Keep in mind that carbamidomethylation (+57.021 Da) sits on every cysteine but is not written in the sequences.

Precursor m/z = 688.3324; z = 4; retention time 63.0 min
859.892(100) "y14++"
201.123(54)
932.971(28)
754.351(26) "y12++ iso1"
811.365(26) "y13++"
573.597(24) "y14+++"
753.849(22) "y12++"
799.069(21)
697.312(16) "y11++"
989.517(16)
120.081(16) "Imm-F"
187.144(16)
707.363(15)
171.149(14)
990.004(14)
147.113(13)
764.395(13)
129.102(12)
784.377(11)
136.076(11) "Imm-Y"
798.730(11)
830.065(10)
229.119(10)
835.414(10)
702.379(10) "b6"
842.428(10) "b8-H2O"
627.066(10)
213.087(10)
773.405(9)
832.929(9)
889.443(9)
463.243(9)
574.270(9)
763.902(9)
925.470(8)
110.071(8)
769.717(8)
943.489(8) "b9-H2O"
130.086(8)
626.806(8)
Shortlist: {"IPQISYASTAPDLSDNSRYDFFSR": "90%"}
Mods: none; Monoisotopic mass: 2749.2984 Da; Mass error: +0.8 ppm; Intensity explained: 41%; Backbone bonds with an ion: 5 of 23; Precursor neutral mass: 2749.300 Da; Order taken from the database: I1-Y6, A7-A10, S14-R24

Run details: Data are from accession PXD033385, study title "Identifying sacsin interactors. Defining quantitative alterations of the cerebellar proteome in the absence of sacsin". The study's record names Homo sapiens and Mus musculus. The sample: strain: C57BL/6; material: cerebellum; genotype: Sacs knockout; extract: whole tissue lysate (8 M urea); method: Orbitrap Exploris 480. Cleavage enzyme: trypsin. For these spectra the fragmentation method was HCD.